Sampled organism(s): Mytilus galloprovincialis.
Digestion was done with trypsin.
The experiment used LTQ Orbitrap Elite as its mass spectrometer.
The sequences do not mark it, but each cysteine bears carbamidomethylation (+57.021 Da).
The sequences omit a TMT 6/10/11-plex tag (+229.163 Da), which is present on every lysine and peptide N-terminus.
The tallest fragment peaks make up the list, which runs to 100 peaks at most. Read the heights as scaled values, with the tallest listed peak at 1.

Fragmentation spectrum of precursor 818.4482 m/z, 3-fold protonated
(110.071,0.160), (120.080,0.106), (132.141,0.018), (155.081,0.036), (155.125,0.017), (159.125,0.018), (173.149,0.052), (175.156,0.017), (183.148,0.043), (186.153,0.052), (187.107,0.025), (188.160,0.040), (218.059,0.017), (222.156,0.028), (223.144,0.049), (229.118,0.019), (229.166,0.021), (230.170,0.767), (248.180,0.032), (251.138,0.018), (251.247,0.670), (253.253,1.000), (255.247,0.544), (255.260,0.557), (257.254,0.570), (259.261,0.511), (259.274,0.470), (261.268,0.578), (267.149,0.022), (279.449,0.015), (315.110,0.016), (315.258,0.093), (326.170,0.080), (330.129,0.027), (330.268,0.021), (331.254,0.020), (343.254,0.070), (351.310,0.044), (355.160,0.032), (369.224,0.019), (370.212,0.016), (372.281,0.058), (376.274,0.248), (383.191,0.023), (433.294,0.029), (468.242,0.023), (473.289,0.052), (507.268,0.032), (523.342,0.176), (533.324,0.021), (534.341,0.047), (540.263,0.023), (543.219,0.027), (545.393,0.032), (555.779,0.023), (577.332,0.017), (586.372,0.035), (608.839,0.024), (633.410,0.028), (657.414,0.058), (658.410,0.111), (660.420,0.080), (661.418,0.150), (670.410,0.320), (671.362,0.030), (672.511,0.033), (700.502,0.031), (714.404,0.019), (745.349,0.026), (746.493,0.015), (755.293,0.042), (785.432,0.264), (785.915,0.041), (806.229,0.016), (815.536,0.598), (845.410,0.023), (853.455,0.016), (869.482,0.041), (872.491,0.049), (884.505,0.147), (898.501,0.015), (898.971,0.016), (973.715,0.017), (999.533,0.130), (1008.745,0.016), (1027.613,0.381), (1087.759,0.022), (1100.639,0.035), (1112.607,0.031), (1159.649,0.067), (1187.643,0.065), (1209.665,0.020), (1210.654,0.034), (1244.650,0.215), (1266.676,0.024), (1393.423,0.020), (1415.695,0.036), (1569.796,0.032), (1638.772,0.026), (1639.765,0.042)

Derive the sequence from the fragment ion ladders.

The precursor appears at m/z 818.4482 with charge 3+; its neutral mass is 2452.323 Da.

y ladder, starting at 19.018 for water plus a proton, read from the C-terminus:
y1 376.274: +357.256 = K(+229.16)
y2 523.342: +147.068 = F
y3 670.410: +147.068 = F
y4 785.432: +115.022 = D
y5 884.505: +99.073 = V
y6 999.533: +115.028 = D
y7 1112.607: +113.074 = L/I
y8 1209.665: +97.058 = P
y9 1266.676: +57.011 = G
y? 1638.772: +372.096 = a stretch of undetermined residues
Last y -> MH+ (whole peptide): 814.56 = a stretch of undetermined residues

b-ion series, N-terminus onward, starting at 1.007 (a proton):
b1 343.254: +342.247 = L/I with the terminal +229.16
b2 700.502: +357.248 = K(+229.16)
b3 815.536: +115.034 = D
b5 1027.613: +212.077 = a gap that fits D + P (order open)
b6 1187.643: +160.030 = C(+57.02)
b7 1244.650: +57.007 = G

The steps fix LKD[212.077]CGPLDVDFFK, where a mass stands for residues that they leave open. L stands for leucine or isoleucine, which have the same mass.

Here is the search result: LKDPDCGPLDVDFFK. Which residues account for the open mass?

212.077: PD, 212.080 by calculation
Calculated mass 2452.328 Da; observed 2452.323 Da.

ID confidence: 0.99
Ions assigned:
230.170 tag ion
815.536 b3
1027.613 b5
670.410 y3
785.432 y4
376.274 y1
1244.650 b7
523.342 y2
884.505 y5
999.533 y6
120.080 F immonium
315.258 a1
326.170 int PLD
343.254 b1
1159.649 a6
1187.643 b6
1639.765 y12 iso1
672.511 a2
1112.607 y7
700.502 b2
671.362 b8(2+)
330.129 int DVD
1638.772 y12
1266.676 y9
540.263 int PLDVD
383.191 int GPLD
1209.665 y8
315.110 int CGP